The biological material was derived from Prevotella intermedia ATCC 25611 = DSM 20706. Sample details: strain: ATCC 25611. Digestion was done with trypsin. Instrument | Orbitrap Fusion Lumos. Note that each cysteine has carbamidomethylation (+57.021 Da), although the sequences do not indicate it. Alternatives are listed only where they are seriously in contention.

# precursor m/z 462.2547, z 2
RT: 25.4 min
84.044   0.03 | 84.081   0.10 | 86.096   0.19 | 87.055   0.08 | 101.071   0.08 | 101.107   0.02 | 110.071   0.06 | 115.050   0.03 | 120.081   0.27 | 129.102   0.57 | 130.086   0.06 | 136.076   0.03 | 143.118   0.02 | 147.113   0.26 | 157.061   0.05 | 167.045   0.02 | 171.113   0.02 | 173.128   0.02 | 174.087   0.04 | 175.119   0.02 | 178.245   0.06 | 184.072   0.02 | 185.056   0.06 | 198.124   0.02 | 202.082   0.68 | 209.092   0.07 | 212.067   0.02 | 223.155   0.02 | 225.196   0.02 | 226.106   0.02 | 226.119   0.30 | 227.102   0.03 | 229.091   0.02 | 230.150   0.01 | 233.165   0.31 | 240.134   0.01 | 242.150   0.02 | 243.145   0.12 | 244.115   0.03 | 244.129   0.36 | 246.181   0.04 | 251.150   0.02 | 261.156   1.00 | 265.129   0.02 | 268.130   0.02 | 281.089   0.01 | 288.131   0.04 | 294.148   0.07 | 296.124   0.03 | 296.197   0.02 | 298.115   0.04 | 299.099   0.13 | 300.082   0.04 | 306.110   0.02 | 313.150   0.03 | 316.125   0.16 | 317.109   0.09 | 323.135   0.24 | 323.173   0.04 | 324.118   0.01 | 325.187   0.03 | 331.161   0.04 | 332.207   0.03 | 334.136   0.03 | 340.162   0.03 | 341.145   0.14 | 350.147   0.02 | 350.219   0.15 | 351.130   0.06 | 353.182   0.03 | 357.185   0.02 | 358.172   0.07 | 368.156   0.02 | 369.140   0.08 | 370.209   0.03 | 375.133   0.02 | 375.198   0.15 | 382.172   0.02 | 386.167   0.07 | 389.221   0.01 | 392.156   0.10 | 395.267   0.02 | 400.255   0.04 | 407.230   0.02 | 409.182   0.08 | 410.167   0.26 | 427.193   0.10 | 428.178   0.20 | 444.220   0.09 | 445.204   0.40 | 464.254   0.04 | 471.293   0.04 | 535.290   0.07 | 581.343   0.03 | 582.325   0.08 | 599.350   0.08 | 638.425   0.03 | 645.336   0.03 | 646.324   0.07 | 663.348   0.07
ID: FIQAGIM[Oxidation]K [very high, 99%]
Chemical formula: C42H70N10O11S | Error: +0.2 ppm | Order not fixed by the main ion series: F1-I2
Identified fragments: 84.044 = Imm-Q-NH3, 84.081 = Imm-K-NH3, 86.096 = Imm-L/I, 101.071 = Imm-Q, 101.107 = Imm-K, 120.081 = Imm-F, 129.102 = y1-H2O, 130.086 = y1-NH3, 147.113 = y1, 230.150 = y2-CH4SO, 233.165 = a2, 242.150 = internal AGI, 294.148 = y2, 370.209 = internal IQAG, 389.221 = b3, 400.255 = y4-CH4SO, 407.230 = y3, 464.254 = y4, 471.293 = y5-CH4SO, 535.290 = y5, 599.350 = y6-CH4SO, 646.324 = y6-NH3, 663.348 = y6